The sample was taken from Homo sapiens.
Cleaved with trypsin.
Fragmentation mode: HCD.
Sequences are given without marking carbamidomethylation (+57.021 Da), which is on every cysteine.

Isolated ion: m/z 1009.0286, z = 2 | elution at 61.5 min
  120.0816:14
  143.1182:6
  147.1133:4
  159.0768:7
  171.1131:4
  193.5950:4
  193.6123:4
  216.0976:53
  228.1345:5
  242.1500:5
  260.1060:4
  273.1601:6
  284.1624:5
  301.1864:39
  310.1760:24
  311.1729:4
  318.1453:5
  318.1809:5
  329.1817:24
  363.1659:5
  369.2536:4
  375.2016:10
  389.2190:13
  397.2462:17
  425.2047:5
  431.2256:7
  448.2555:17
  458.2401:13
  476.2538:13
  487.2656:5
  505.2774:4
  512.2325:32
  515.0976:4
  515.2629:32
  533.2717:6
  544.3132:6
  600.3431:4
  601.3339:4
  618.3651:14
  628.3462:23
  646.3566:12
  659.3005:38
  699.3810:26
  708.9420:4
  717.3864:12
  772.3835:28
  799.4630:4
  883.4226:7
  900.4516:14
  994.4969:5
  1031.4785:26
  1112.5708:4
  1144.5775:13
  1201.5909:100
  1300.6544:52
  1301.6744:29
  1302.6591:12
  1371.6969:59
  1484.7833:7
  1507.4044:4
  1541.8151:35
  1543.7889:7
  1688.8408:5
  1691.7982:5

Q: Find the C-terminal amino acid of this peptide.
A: Lysine, written K.

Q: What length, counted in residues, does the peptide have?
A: 19 amino acid residues.

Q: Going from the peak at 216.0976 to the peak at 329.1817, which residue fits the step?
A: gap=113.0841; residue=leucine or isoleucine (L/I); residue mass=113.0841

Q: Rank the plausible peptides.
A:
* TGGLFGLAVGLMQLFSDYK [confident]

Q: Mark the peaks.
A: 147.1133 (y1) | 310.1760 (y2) | 425.2047 (y3) | 512.2325 (y4) | 659.3005 (y5) | 772.3835 (y6) | 900.4516 (y7) | 1031.4785 (y8) | 1144.5775 (y9) | 1201.5909 (y10) | 1300.6544 (y11) | 1371.6969 (y12) | 1484.7833 (y13) | 1541.8151 (y14) | 1688.8408 (y15) | 159.0768 (b2) | 216.0976 (b3) | 329.1817 (b4) | 476.2538 (b5) | 533.2717 (b6) | 646.3566 (b7) | 717.3864 (b8) | 883.4226 (y7-NH3) | 311.1729 (b4-H2O) | 458.2401 (b5-H2O) | 515.2629 (b6-H2O) | 628.3462 (b7-H2O) | 699.3810 (b8-H2O) | 301.1864 (a4) | 448.2555 (a5) | 505.2774 (a6) | 618.3651 (a7) | 143.1182 (GL-CO internal) | 171.1131 (GL internal) | 228.1345 (GGL internal) | 242.1500 (QL internal) | 260.1060 (MQ internal) | 318.1809 (GLF internal) | 375.2016 (GGLF internal) | 389.2190 (QLF internal) | 120.0816 (immonium F)

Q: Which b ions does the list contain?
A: b2, b3, b4, b5, b6, b7 and b8.

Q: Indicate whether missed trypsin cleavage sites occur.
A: None.